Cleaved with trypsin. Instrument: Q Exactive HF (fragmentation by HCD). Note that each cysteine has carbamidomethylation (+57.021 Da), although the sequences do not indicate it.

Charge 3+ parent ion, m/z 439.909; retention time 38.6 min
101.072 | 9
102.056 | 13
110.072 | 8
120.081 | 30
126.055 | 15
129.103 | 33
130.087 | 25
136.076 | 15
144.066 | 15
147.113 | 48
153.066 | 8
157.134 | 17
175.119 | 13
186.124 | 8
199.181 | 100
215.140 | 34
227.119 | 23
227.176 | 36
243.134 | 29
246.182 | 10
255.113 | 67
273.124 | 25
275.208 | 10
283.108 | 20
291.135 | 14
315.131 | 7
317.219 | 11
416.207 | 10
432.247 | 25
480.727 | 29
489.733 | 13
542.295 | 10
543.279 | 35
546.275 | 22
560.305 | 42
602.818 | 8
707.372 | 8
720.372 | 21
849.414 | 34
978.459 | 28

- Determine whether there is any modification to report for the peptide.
  No, none.

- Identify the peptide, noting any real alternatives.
  LLIEEGCDIKK
Certainty: very high

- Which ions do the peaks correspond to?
  - 102.056: imm. E
- 129.103: y1-H2O
- 130.087: y1-NH3
- 147.113: y1
- 199.181: a2
- 215.140: internal IE-CO
- 227.176: b2
- 243.134: internal IE
- 275.208: y2
- 416.207: y7-H2O²⁺
- 480.727: y8-H2O²⁺
- 489.733: y8²⁺
- 546.275: y9²⁺
- 602.818: y10²⁺
- 720.372: y6
- 849.414: y7
- 978.459: y8

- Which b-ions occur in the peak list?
  b2.

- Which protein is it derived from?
  Succinate--CoA ligase [ADP-forming] subunit beta (sucC, A0A3D9KKE4, Cohnella phaseoli), residues 96 to 106 (shared; other genes: 1).

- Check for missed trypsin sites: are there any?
  1 skipped, after K10.